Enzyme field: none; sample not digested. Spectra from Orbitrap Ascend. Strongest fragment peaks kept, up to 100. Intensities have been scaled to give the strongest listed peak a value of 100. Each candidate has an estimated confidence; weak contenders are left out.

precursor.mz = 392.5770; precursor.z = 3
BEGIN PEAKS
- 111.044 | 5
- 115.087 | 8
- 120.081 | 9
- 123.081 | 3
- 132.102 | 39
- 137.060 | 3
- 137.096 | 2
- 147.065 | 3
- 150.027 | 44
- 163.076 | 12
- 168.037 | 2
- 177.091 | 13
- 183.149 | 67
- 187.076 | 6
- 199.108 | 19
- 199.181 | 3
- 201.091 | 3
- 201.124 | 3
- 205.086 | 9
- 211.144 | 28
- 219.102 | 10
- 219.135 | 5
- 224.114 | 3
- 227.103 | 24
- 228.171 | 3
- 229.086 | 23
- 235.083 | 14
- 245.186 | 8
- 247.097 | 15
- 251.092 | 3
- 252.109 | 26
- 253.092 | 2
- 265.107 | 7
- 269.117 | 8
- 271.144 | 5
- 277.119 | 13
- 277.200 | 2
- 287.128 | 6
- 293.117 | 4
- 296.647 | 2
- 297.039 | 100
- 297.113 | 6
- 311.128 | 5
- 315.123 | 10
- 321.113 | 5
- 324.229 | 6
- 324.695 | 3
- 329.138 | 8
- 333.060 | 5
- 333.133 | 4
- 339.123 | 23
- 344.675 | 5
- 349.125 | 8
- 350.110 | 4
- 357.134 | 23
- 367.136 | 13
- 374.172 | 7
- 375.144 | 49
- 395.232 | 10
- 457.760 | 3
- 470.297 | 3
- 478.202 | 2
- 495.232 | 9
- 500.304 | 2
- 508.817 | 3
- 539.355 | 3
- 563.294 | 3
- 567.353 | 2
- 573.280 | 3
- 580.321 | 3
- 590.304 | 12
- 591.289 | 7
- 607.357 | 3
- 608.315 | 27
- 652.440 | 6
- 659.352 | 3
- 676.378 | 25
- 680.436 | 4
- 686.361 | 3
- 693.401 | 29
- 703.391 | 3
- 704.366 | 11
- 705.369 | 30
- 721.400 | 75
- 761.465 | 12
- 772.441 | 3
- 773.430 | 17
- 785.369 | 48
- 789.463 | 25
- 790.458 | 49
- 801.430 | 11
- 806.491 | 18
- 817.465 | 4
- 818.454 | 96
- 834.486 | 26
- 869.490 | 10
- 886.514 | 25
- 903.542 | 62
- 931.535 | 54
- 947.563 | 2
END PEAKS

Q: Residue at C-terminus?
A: L/I = leucine or isoleucine.

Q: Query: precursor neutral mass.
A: With 1.00728 as the proton mass, (m/z − 1.00728) × 3 = 1174.709 Da.

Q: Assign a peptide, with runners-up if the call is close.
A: NHDKLIPLLL
Match probability: 0.99
Other candidates: none

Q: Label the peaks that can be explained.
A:
132.102,y1
224.114,a2
235.083,b2-NH3
245.186,y2
252.109,b2
324.229,int(LIP)
349.125,b3-H2O
350.110,b3-NH3
367.136,b3
457.760,b8-NH3++
470.297,int(DKLI)
478.202,b4-NH3
495.232,b4
580.321,a5
590.304,b5-H2O
591.289,b5-NH3
608.315,b5
693.401,a6
703.391,b6-H2O
704.366,b6-NH3
721.400,b6
790.458,a7
801.430,b7-NH3
818.454,b7
903.542,a8
931.535,b8